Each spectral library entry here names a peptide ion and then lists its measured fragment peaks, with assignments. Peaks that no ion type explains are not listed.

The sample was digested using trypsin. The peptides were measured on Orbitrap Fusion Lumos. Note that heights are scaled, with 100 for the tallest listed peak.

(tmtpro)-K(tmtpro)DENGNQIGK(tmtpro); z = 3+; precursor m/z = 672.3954
305.214 48 tag ion
369.260 10 b1++
426.774 34 b2++
451.319 90 y1
508.342 100 y2
548.319 24 b4++
621.425 46 y3
633.849 40 b6++
666.721 56 precursor-NH3+++
697.877 50 b7++
749.486 16 y4
754.422 21 b8++
782.930 10 b9++
1034.596 9 y7
1095.624 8 b4
ID confidence: near certain